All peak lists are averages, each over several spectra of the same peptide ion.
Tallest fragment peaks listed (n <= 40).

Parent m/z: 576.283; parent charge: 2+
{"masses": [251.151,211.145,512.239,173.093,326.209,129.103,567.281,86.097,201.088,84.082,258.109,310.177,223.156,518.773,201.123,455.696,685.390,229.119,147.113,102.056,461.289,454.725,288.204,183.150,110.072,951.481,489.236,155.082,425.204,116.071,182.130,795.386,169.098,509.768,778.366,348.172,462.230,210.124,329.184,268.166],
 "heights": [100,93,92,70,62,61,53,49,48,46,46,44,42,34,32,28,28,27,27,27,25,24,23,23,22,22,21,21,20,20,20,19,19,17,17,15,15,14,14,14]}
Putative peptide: AEGVQEIDYK
Confidence in the match: 99%
Modified residues: none | Chemical formula: C50H78N12O19 | Monoisotopic mass: 1150.5506 Da | From protein: Small ribosomal subunit protein bS18 (rpsR, P0A7T7) | Organism: Escherichia coli | Order taken from the database: A1-E2, Q5-I7
Annotation: 147.113 y1, 310.177 y2, 425.204 y3, 795.386 y6, 951.481 y8, 201.088 b2, 258.109 b3, 129.103 y1-H2O, 778.366 y6-NH3, 173.093 a2, 567.281 precursor-H2O^2, 84.082 imm(K-NH3), 86.097 imm(L/I), 102.056 imm(E)

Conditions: The sample analysed here came from Escherichia coli. Fragmentation was done with HCD.